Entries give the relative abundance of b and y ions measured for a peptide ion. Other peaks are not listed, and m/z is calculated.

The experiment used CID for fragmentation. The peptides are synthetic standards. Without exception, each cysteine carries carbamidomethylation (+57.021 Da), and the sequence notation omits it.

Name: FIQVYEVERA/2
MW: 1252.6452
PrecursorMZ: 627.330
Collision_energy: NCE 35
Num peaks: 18
246.156 8 y2
261.160 14 b2
375.199 18 y3
383.690 2 y6++
389.218 39 b3
474.267 21 y4
488.287 65 b4
497.254 32 y8++
553.796 2 y9++
582.806 100 b9++
603.310 26 y5
651.350 12 b5
766.373 70 y6
780.393 9 b6
865.441 43 y7
879.461 8 b7
993.500 40 y8
1008.504 8 b8

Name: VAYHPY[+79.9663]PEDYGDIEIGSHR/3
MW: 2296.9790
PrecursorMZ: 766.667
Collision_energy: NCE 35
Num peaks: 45
285.161 3 y5++
312.178 4 y2
349.683 6 y6++
399.210 13 y3
406.162 6 b6++
454.689 4 b7++
456.231 58 y4
463.738 2 y8++
471.235 29 b4
492.249 6 y9++
519.210 7 b8++
568.288 5 b5
569.315 58 y5
573.781 32 y10++
576.724 12 b9++
631.294 21 y11++
658.255 23 b10++
686.766 20 b11++
695.815 11 y12++
698.358 95 y6
744.279 85 b12++
800.821 12 b13++
811.442 38 y7
865.857 85 y14++
908.370 7 b7
914.383 100 y15++
921.885 6 b15++
926.469 16 y8
950.396 11 b16++
982.912 12 y16++
983.490 34 y9
993.911 5 b17++
1037.413 18 b8
1062.441 22 b18++
1064.444 9 y17++
1099.963 4 y18++
1146.554 8 y10
1152.440 54 b9
1261.581 10 y11
1315.503 15 b10
1372.525 7 b11
1487.552 33 b12
1600.636 2 b13
1729.678 5 b14
1730.706 1 y14

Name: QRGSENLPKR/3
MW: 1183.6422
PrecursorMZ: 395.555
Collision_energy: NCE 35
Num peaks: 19
175.119 67 y1
200.637 58 y3++
257.179 17 y4++
279.635 25 b5++
285.167 17 b2
303.214 17 y2
314.200 83 y5++
336.657 33 b6++
342.188 83 b3
400.267 100 y3
429.220 25 b4
441.725 33 b8++
450.749 50 y8++
505.773 17 b9++
513.351 33 y4
528.799 50 y9++
558.263 50 b5
672.306 83 b6
785.390 17 b7

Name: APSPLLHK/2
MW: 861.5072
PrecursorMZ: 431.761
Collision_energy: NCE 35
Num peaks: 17
147.113 4 y1
169.097 12 b2
256.129 14 b3
284.172 5 y2
304.200 4 y5++
347.716 49 y6++
353.182 1 b4
358.708 2 b7++
396.242 100 y7++
397.256 3 y3
466.266 2 b5
510.340 3 y4
579.350 6 b6
607.393 41 y5
694.425 49 y6
716.409 13 b7
791.477 4 y7

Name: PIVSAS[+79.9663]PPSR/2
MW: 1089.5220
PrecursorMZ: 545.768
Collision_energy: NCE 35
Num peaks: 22
175.119 10 y1
211.144 17 b2
262.151 2 y2
310.213 9 b3
312.131 2 y5++
347.650 3 y6++
359.204 7 y3
391.166 11 y7++
397.245 3 b4
440.700 6 y8++
456.257 49 y4
468.282 5 b5
497.242 100 y9++
623.255 3 y5
635.280 10 b6
694.292 2 y6
732.333 5 b7
781.324 8 y7
829.386 2 b8
880.392 7 y8
916.418 10 b9
993.477 2 y9

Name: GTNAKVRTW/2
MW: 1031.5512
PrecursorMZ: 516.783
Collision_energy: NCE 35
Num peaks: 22
159.076 4 b2
205.097 12 y1
236.629 3 b5++
273.119 10 b3
281.161 4 y4++
306.145 12 y2
344.156 26 b4
345.208 11 y5++
364.214 8 b7++
380.727 39 y6++
414.738 31 b8++
437.748 60 y7++
462.246 61 y3
472.251 11 b5
488.272 12 y8++
561.314 100 y4
571.320 19 b6
689.409 62 y5
727.421 14 b7
760.446 32 y6
828.469 11 b8
874.489 10 y7

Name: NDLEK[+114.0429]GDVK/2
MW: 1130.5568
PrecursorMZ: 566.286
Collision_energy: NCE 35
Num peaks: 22
230.077 27 b2
246.181 77 y2
330.687 3 y5++
343.161 42 b3
357.674 4 b5++
361.208 9 y3
386.185 6 b6++
395.209 2 y6++
418.230 62 y4
443.699 6 b7++
451.751 51 y7++
472.204 30 b4
493.233 8 b8++
509.264 100 y8++
660.367 70 y5
714.342 33 b5
771.363 15 b6
789.410 98 y6
886.390 77 b7
902.494 32 y7
985.458 35 b8
1017.521 1 y8

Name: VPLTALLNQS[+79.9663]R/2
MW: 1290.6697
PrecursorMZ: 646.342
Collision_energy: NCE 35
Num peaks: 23
197.128 5 b2
310.213 10 b3
342.117 5 y2
405.697 1 y6++
411.260 18 b4
441.216 3 y7++
470.176 8 y3
482.297 29 b5
491.740 6 y8++
548.282 100 y9++
584.219 72 y4
595.381 50 b6
596.808 96 y10++
697.303 54 y5
708.465 44 b7
810.387 42 y6
822.508 9 b8
881.424 29 y7
950.567 9 b9
982.472 29 y8
1095.556 15 y9
1117.565 3 b10
1192.609 1 y10